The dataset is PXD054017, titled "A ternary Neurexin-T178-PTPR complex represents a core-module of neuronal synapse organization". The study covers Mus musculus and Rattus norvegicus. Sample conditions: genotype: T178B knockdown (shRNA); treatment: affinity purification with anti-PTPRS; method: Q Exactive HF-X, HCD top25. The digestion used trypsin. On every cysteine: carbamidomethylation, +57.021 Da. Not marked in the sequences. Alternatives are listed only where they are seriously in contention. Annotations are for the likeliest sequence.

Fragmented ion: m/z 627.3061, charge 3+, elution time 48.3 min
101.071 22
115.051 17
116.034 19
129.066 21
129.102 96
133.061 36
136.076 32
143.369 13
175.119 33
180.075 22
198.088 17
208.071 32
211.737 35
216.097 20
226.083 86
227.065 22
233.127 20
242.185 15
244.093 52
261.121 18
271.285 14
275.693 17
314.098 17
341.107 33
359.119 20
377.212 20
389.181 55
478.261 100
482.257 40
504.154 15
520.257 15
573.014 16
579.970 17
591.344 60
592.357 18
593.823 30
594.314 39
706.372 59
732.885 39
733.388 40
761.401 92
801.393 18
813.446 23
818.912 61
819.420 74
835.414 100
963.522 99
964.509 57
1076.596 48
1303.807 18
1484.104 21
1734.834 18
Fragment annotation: 175.119 = y1 +R, 377.212 = y3 +TT, 478.261 = y4 +T, 591.344 = y5 +I, 706.372 = y6 +D, 835.414 = y7 +E, 963.522 = y8 +K, 482.257 = y8++, 1076.596 = y9 +I, 732.885 = y12++ +PYQ, 761.401 = y13++ +G, 818.912 = y14++ +D, 116.034 = b1 +(+27.99)-S, 244.093 = b2 +Q, 359.119 = b3 +D, 593.823 = y10-H2O++, 594.314 = y10-NH3++, 226.083 = b2-H2O, 227.065 = b2-NH3, 341.107 = b3-H2O, 216.097 = a2, 233.127 = int PY-CO, 242.185 = int IK, 261.121 = int PY, 389.181 = int PYQ, 101.071 = Q immonium, 136.076 = Y immonium, 733.388 = y12++ 13C, 819.420 = y14++ 13C
Interpretation: (+27.99)-SQDGPYQIKEDITTTR [0.70]; or S(+27.99)QDGPYQIKEDITTTR [0.10]
The site of the modification is ambiguous.
Neutral mass: 1878.896 Da